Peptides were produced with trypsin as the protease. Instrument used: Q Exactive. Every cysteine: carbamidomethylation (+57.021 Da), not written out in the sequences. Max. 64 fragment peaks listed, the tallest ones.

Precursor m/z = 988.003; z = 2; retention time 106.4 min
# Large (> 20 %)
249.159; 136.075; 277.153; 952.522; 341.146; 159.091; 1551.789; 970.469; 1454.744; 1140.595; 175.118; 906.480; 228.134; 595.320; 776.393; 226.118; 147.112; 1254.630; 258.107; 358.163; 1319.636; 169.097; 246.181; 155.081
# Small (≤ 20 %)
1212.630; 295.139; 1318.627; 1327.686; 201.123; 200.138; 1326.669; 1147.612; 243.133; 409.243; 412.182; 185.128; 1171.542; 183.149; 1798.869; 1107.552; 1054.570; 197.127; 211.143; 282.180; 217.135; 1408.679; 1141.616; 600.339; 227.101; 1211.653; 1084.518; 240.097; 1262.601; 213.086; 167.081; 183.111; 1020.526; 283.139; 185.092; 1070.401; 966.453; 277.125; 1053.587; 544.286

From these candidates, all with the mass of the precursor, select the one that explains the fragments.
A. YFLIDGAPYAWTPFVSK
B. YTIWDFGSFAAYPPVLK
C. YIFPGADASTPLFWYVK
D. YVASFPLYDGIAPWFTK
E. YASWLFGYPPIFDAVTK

Option C.

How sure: 0.99
Identified fragments:
m/z 147.11: y1
m/z 246.18: y2
m/z 409.24: y3
m/z 595.32: y4
m/z 952.52: y7
m/z 1053.59: y8
m/z 1140.60: y9
m/z 1211.65: y10
m/z 1326.67: y11
m/z 1454.74: y13
m/z 1551.79: y14
m/z 776.39: y14++
m/z 906.48: y16++
m/z 277.15: b2
m/z 249.16: a2
m/z 155.08: internal PG
m/z 183.15: internal PL-CO
m/z 211.14: internal PL
m/z 226.12: internal PGA
m/z 258.11: internal ADA
m/z 341.15: internal PGAD
m/z 412.18: internal PGADA
m/z 544.29: internal PLFW
m/z 136.08: imm. Y
m/z 159.09: imm. W